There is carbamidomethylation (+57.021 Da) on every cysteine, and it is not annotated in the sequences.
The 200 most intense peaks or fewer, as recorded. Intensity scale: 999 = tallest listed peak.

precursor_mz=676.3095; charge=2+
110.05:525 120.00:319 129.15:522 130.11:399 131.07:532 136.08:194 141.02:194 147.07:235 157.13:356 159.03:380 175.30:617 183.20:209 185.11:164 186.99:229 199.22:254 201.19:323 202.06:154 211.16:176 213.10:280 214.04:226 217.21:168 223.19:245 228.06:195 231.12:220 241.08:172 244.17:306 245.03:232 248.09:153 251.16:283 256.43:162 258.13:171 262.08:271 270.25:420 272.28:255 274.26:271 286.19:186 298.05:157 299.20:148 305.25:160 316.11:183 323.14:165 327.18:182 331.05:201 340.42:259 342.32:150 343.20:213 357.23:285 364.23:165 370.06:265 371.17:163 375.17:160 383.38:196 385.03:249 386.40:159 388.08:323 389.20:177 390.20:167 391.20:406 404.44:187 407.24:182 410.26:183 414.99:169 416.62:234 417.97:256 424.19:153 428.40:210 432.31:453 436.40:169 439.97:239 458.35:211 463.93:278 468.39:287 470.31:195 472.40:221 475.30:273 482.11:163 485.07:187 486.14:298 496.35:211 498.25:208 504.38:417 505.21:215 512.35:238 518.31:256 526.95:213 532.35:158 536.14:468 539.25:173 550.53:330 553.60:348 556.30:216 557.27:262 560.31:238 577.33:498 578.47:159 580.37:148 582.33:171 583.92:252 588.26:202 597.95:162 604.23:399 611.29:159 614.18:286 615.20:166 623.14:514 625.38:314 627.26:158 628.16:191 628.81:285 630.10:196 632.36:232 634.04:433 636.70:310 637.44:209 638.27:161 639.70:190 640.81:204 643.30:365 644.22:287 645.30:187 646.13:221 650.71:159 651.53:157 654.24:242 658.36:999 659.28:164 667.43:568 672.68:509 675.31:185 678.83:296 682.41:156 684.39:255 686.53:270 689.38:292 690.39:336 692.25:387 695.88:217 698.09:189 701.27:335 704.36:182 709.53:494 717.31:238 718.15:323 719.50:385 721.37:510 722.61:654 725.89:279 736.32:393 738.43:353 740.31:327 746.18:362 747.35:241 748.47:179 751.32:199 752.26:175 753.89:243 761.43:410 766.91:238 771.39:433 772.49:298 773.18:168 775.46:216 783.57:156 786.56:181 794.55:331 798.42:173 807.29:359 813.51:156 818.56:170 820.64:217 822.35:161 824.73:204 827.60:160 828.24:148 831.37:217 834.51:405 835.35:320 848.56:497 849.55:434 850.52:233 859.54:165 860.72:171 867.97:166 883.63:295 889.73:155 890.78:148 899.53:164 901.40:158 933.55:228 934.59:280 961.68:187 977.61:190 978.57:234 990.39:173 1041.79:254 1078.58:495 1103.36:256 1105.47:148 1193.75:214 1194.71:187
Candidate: SADTESALWESR
Estimated confidence: secure
Modified residues: none | Cleavages seen: 9 of 11 | Source protein: Uncharacterized protein (TGME49_310300, S8G3J1) | Species: Toxoplasma gondii | Precursor neutral mass: 1350.604 Da
Fragment ions: y(1) at 175.30, y(2) at 262.08, y(3) at 391.20, y(4) at 577.33, y(5) at 690.39, y(6) at 761.43, y(7) at 848.56, y(8) at 977.61, y(9) at 1078.58, b(3) at 274.26, b(4) at 375.17, b(5) at 504.38, b(8) at 775.46, y(1)-H2O at 157.13, b(4)-H2O at 357.23, b(5)-H2O at 486.14, a(2) at 131.07, parent-H2O++ at 667.43, y(4) iso1 at 578.47

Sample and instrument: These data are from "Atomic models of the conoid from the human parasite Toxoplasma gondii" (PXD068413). The sample was obtained from Toxoplasma gondii. The protease here was trypsin. Data acquired on Orbitrap Eclipse. Fragments were measured at unit resolution, so match them within 0.5 m/z.